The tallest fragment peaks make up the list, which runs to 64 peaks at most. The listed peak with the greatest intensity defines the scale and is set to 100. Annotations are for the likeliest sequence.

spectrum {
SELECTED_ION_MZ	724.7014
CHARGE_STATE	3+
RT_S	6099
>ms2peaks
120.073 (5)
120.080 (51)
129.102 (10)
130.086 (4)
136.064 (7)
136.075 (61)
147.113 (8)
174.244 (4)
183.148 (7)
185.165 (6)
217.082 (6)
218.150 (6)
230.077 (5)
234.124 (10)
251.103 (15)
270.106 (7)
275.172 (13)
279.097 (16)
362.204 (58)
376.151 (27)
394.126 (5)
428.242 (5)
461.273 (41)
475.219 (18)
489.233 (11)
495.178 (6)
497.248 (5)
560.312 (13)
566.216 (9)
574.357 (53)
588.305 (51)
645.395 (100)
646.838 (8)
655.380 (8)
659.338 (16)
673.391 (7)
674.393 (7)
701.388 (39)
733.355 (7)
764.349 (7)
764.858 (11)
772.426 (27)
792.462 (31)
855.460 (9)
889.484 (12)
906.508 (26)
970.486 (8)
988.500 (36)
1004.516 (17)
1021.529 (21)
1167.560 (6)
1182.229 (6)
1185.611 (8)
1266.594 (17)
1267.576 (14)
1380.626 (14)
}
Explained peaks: 147.113 y1 +K; 218.150 y2 +A; 275.172 y3 +G; 362.204 y4 +S; 461.273 y5 +V; 574.357 y6 +L; 645.395 y7 +A; 792.462 y8 +F; 906.508 y9 +N; 1021.529 y10 +D; 489.233 b4; 588.305 b5 +V; 701.388 b6 +I; 772.426 b7 +A; 988.500 b9 +TD; 1266.594 b11 +YD; 1380.626 b12 +N; 129.102 y1-H2O; 130.086 y1-NH3; 889.484 y9-NH3; 1004.516 y10-NH3; 1167.560 y11-NH3; 855.460 b8-H2O; 970.486 b9-H2O; 183.148 a2; 560.312 a5; 673.391 a6; 217.082 int. TD; 230.077 int. DN; 251.103 int. YD-CO; 279.097 int. YD; 376.151 int. PYD; 394.126 int. DYD; 475.219 int. PYDV; 659.338 int. PYDVIA; 120.080 imm(F); 136.075 imm(Y)
Interpretation: LPYDVIATDYDNFALVSGAK
Posterior probability: 0.98
Other possibilities: n/a
Modifications: none
Calculated mass: 2171.0787 Da
Precursor error: +1.7 ppm
Bond coverage: 15 of 19
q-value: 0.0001
Protein match: Lipocalin/cytosolic fatty-acid binding domain-containing protein (KIW84_020379, A0A9D4YAG4)
Protein positions: 214-233
Order not shown by the fragments: L1-D4, T8-D9

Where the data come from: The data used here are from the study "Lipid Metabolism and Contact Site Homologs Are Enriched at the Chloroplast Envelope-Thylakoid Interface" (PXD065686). Taxon: Lathyrus oleraceus. Recorded for this sample: material: chloroplast membrane fraction; extract: sucrose gradient membrane fraction, in-gel tryptic digest. Cleaved with trypsin. The experiment used Orbitrap Eclipse as its mass spectrometer.